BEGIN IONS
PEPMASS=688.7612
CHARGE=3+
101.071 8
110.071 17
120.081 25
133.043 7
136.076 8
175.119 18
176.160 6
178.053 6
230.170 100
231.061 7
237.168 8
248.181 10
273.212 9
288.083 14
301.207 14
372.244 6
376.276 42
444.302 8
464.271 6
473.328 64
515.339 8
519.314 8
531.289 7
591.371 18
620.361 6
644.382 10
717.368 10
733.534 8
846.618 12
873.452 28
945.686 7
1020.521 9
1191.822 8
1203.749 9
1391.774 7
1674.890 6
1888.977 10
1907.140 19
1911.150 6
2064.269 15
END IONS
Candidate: (tmt)-ATLENDFVVLK(tmt)K(tmt) - high
Formula: C87[13C]12H165N18[15N]3O25
Calculated mass: 2063.2599 Da
Precursor mass error: +0.9 ppm
Explained intensity: 50%
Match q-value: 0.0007
From protein: Keratin, type II cytoskeletal 78 (KRT78, Q8N1N4)
Taxon: Homo sapiens
Precursor neutral mass: 2063.262 Da
Order not fixed by the main ion series: T2-L3, N5-D6
Peaks accounted for:
whole tag: 230.170
y1: 376.276
b6: 873.452
imm. F: 120.081
parent: 2064.269
b1: 301.207
y3: 846.618
b4: 644.382
a1: 273.212
b7: 1020.521
b3: 515.339
y2: 733.534
y6: 1191.822
y4: 945.686

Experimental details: The sample is from Homo sapiens. Sample conditions: material: esophageal biopsy; multiplexed: Barrett's esophagus, paired adjacent normal and non-Barrett's control biopsies. Proteolysis was carried out with trypsin. Source instrument: Q Exactive HF-X. Multiply charged fragments may be listed at their singly charged m/z, since the data were charge-deconvoluted.